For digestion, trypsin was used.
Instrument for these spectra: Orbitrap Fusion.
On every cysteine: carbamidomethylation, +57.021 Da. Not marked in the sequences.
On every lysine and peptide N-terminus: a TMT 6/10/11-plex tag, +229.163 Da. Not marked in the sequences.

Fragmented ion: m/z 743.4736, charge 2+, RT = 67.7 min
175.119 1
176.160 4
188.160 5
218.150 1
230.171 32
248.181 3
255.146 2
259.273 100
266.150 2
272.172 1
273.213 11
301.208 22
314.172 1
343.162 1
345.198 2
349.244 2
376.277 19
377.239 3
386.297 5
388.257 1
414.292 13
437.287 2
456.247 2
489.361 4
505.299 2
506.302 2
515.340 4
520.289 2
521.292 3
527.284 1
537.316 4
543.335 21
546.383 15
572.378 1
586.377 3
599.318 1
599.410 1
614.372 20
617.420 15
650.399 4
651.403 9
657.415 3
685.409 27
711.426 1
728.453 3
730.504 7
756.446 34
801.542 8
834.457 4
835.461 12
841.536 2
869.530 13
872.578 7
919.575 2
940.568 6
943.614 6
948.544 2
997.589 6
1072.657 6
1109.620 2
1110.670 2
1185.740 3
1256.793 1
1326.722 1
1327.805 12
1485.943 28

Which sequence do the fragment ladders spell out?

Precursor at m/z 743.4736 and 2+, hence neutral mass 1484.933 Da.

y ions in order from the C-terminus, measured from water plus a proton (19.018):
y1 376.277: +357.259 = K(+229.16)
y2 489.361: +113.084 = L/I
y3 546.383: +57.022 = G
y4 617.420: +71.037 = A
y5 730.504: +113.084 = L/I
y6 801.542: +71.038 = A
y7 872.578: +71.036 = A
y8 943.614: +71.036 = A
y9 1072.657: +129.043 = E
y10 1185.740: +113.083 = L/I
Spacing between the final y ion and MH+: 300.20 = A with the terminal +229.16

b series (read from the N-terminus; start 1.007, a proton):
b1 301.208: +300.201 = A with the terminal +229.16
b2 414.292: +113.084 = L/I
b3 543.335: +129.043 = E
b4 614.372: +71.037 = A
b5 685.409: +71.037 = A
b6 756.446: +71.037 = A
b7 869.530: +113.084 = L/I
b8 940.568: +71.038 = A
b9 997.589: +57.021 = G
b10 1110.670: +113.081 = L/I
The whole peptide (MH+ - H2O) lies 357.26 above the last b ion, matching K(+229.16)

So the match is AIEAAAIAGIK, and its mass works out to 1484.933 Da. Telling L from I takes more than these masses.

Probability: 0.99
Peaks accounted for:
m/z 230.171: cleaved tag
m/z 273.213: a1
m/z 301.208: b1
m/z 314.172: int IEA
m/z 343.162: int EAAA
m/z 376.277: y1
m/z 386.297: a2
m/z 414.292: b2
m/z 489.361: y2
m/z 515.340: a3
m/z 543.335: b3
m/z 546.383: y3
m/z 586.377: a4
m/z 599.410: y4-H2O
m/z 614.372: b4
m/z 617.420: y4
m/z 657.415: a5
m/z 685.409: b5
m/z 728.453: a6
m/z 730.504: y5
m/z 756.446: b6
m/z 801.542: y6
m/z 841.536: a7
m/z 869.530: b7
m/z 872.578: y7
m/z 940.568: b8
m/z 943.614: y8
m/z 997.589: b9
m/z 1072.657: y9
m/z 1110.670: b10
m/z 1185.740: y10
m/z 1485.943: precursor